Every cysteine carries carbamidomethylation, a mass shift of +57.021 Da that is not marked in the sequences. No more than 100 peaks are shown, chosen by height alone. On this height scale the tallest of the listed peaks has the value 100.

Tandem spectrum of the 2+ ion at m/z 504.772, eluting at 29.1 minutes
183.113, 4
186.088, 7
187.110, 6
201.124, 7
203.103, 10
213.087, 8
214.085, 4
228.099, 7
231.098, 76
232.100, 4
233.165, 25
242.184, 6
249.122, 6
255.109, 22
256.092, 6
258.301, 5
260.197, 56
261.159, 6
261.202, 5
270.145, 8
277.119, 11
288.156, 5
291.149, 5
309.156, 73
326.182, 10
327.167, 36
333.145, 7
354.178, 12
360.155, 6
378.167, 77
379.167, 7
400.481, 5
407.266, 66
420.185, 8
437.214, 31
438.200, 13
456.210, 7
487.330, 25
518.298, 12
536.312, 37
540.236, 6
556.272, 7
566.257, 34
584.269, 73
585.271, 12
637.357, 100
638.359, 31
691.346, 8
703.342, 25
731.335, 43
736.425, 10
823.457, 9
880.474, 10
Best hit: QGSVTEFLK - confident
Calculated mass: 1007.5288 Da
Bond coverage: 7 of 8
Residues the ladder does not order: L8-K9
Marked peaks:
y5 637.357
int. TEF 378.167
int. TE 231.098
b6-H2O 584.269
y3 407.266
y2 260.197
b7-H2O 731.335
y4 536.312
y5 M+1 638.359
int. FL-CO 233.165
b3-H2O 255.109
b4-H2O 354.178
y4-H2O 518.298
b6-H2O M+1 585.271
int. EF 277.119
int. TE-CO 203.103
y6 736.425
y8 880.474
y7 823.457
int. TE-H2O 213.087
int. SVT-H2O 270.145
int. TEF M+1 379.167
b5-NH3 456.210
int. VT 201.124
b2 186.088
b3-NH3 256.092
int. FL 261.159
int. EF-CO 249.122
int. TEF-H2O 360.155
int. SV 187.110
y2 M+1 261.202
int. SVT 288.156
int. TE M+1 232.100
int. VT-H2O 183.113

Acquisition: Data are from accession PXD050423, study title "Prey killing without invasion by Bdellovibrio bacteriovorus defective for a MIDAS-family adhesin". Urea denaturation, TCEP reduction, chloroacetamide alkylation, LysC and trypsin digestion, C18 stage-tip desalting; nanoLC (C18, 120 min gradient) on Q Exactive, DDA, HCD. The peptides result from digestion with trypsin. MS/MS on Q Exactive, fragmentation by HCD.